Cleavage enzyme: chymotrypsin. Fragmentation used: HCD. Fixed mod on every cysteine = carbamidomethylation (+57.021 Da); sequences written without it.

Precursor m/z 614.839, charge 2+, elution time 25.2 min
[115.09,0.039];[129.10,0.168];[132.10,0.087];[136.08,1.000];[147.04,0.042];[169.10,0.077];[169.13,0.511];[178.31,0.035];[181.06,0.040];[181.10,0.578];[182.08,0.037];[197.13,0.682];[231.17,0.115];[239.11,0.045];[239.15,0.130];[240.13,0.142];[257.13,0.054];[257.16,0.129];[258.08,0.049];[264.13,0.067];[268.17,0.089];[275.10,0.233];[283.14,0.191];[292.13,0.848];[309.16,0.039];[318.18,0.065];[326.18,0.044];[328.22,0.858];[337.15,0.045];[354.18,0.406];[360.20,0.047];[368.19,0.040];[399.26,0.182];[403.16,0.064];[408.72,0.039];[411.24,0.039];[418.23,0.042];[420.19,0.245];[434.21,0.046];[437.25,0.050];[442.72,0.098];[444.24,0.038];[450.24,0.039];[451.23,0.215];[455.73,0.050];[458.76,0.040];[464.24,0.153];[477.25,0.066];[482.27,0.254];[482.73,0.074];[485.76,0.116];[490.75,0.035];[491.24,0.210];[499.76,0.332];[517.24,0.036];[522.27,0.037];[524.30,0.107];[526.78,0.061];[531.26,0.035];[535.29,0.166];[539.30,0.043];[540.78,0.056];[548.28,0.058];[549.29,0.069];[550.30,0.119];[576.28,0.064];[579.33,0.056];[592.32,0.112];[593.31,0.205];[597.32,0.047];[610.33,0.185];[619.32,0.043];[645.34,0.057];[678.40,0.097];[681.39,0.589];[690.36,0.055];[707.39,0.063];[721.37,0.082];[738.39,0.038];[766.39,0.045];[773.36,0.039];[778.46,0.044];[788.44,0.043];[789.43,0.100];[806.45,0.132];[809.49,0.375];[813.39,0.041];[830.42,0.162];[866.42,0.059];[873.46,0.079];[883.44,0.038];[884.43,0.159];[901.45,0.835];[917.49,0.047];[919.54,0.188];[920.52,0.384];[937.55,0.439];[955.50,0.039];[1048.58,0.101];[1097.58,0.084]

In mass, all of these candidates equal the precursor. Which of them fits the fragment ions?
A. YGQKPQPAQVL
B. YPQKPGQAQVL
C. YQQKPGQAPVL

C fits best. Number of matched b and y ions: 6 for A, 5 for B and 17 for C.

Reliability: almost certain
Fragment ions: 136.08 imm Y; 328.22 y3; 292.13 b2; 901.45 b8; 197.13 internal PV; 681.39 y7; 169.13 internal PV-CO; 937.55 y9; 354.18 internal PGQA; 920.52 y9-NH3; 809.49 y8; 499.76 b9++; 482.27 internal QQKP; 420.19 b3; 275.10 b2-NH3; 451.23 b8++; 491.24 b9-NH3++; 283.14 internal PGQ; 399.26 y4; 830.42 b7; 884.43 b8-NH3; 257.16 internal QK; 550.30 internal PGQAPV; 231.17 y2; 1048.58 y10-NH3; 442.72 b8-NH3++; 268.17 internal APV; 132.10 y1; 1097.58 b10; 873.46 a8; 169.10 internal AP; 549.29 b10++; 264.13 a2; 403.16 b3-NH3; 548.28 b4; 645.34 b5; 540.78 b10-NH3++; 257.13 internal QQ; 813.39 b7-NH3; 411.24 internal QKPG; 883.44 b8-H2O; 490.75 b9-H2O++; 531.26 b4-NH3